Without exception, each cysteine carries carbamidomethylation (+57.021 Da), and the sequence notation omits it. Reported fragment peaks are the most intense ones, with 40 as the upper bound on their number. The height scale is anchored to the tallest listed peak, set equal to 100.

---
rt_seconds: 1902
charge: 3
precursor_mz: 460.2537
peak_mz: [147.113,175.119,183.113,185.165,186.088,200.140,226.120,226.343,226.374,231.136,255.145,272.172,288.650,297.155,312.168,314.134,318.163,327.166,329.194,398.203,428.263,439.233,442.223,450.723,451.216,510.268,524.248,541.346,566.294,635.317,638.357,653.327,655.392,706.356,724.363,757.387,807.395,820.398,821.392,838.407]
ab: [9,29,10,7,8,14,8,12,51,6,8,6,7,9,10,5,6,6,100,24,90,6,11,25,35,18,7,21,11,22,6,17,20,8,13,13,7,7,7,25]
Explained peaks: y1 (175.119), int(AN) (186.088), int(PQ) (226.120), y2-NH3 (255.145), y2 (272.172), int(PQA) (297.155), y3-NH3 (312.168), b3 (327.166), y3 (329.194), b4 (398.203), y4 (428.263), y5 (541.346), b6 (566.294), b7-H2O (635.317), y6-NH3 (638.357), b7 (653.327), y6 (655.392), b8-H2O (706.356), b8 (724.363), b9-H2O (820.398), b9 (838.407)
Peptide matches: {"TPQAPASANLVGPR": "firm"}
Modifications: none; Explained intensity: 64%; Bonds covered: 10 of 13; Taxon: Homo sapiens; Measured neutral mass: 1377.739 Da; Stretches of unproven order: T1-Q3, P5-A6

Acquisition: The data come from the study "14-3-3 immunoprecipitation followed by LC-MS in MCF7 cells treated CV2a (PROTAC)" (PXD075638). The specimen is from Homo sapiens. The peptides come from proteins digested with trypsin. Peptides were fragmented with HCD and the spectra were recorded on Orbitrap Exploris 480.